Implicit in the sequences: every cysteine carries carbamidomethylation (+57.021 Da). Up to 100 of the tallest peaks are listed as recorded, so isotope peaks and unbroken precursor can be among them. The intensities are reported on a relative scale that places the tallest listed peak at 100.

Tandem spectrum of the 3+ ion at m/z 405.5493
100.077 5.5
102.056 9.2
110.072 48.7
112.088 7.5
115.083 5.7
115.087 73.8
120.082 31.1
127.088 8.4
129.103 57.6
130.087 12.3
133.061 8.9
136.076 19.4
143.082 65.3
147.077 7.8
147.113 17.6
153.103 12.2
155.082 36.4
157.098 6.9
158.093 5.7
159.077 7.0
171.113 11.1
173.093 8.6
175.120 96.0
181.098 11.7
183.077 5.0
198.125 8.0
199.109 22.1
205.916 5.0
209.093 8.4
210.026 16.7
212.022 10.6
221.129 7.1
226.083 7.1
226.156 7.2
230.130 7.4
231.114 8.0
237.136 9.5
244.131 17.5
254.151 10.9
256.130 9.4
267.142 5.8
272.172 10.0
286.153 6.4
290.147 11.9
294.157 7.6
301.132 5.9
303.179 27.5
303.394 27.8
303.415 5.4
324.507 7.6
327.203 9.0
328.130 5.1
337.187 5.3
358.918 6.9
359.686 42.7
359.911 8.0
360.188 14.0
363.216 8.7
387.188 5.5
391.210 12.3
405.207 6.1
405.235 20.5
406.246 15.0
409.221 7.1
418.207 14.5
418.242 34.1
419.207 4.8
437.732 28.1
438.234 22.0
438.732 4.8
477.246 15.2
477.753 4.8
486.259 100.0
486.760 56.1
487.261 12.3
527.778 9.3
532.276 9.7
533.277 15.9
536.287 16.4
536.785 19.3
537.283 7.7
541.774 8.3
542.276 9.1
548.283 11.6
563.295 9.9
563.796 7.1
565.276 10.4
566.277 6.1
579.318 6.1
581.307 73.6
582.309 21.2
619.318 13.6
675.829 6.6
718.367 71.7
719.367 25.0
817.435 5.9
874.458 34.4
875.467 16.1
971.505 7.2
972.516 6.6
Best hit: AATPGVHYKDR
Posterior probability: 99%
Mods: none
Calculated monoisotopic mass: 1213.6204 Da
Matched intensity: 69%
Bond coverage: 9 of 10
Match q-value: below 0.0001
Observed mass: 1213.626 Da
Order not shown by the fragments: none
Fragment annotation: 110.072 immonium H, 112.088 immonium R-17, 115.087 a_2, 127.088 internal PG-28, 129.103 internal GV-28, 136.076 immonium Y, 143.082 b_2, 155.082 internal PG, 157.098 internal GV, 158.093 y_1-17, 171.113 internal TP-28, 173.093 internal AT, 175.120 y_1, 181.098 internal TP-18, 199.109 internal TP, 237.136 internal VH, 244.131 b_3, 254.151 internal PGV, 256.130 internal TPG, 290.147 y_2, 294.157 internal GVH, 301.132 internal HY, 324.507 y_8^3+, 359.686 y_5^2+, 360.188 y_5^2+ M+1, 391.210 internal PGVH, 409.221 y_6^2+, 418.242 y_3, 437.732 y_7^2+, 438.234 y_7^2+ M+1, 438.732 y_7^2+ M+2, 486.259 y_8^2+, 486.760 y_8^2+ M+1, 487.261 y_8^2+ M+2, 527.778 y_9-18^2+, 536.785 y_9^2+, 537.283 y_9^2+ M+1, 563.295 y_4-18, 581.307 y_4, 582.309 y_4 M+1, 718.367 y_5, 719.367 y_5 M+1, 817.435 y_6, 874.458 y_7, 875.467 y_7 M+1, 971.505 y_8, 972.516 y_8 M+1

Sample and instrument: The sample is from Drosophila melanogaster. Protease for the digest: trypsin. The fragmentation method was HCD.